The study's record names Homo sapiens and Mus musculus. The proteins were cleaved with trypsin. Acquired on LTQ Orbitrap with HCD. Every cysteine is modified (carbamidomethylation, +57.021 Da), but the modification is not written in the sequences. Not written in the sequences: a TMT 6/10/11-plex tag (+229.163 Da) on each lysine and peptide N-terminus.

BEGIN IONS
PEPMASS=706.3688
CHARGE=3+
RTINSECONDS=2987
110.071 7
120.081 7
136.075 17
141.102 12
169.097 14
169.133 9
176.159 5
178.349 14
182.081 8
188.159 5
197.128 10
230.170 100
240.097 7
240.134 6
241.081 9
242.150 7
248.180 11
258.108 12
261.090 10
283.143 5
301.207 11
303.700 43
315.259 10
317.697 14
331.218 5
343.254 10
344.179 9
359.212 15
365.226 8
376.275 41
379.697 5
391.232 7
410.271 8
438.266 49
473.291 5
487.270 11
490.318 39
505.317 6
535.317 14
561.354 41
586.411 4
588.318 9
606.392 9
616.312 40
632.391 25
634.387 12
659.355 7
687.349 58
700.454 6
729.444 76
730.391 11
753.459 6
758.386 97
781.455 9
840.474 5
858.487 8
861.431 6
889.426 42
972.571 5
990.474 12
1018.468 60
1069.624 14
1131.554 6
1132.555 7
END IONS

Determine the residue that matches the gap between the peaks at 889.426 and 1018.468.
A residue mass of 129.043, that of glutamate (E), matches the observed gap of 129.042.

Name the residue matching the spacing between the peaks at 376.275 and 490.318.
gap=114.043; residue=asparagine (N); residue mass=114.043

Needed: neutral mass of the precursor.
The m/z less the proton mass (1.00728), all multiplied by 3, is 2116.085 Da.

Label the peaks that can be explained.
int. PA-CO = 141.102; int. PA = 169.097; whole tag = 230.170; int. QE-H2O = 240.097; int. PAA = 240.134; int. IQ = 242.150; int. QE = 258.108; int. ME = 261.090; a1 = 331.218; b1 = 359.212; y5²⁺ = 365.226; y1 = 376.275; y2-NH3 = 473.291; b2 = 487.270; y2 = 490.318; y3 = 561.354; a3 = 588.318; b3 = 616.312; y4 = 632.391; a4 = 659.355; b4 = 687.349; y5 = 729.444; a5 = 730.391; b5 = 758.386; y6-H2O = 840.474; y6 = 858.487; a6 = 861.431; b6 = 889.426; a7 = 990.474; b7 = 1018.468; b8 = 1131.554; b8 iso1 = 1132.555

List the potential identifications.
EQEAAMEIQEPAANK (0.99)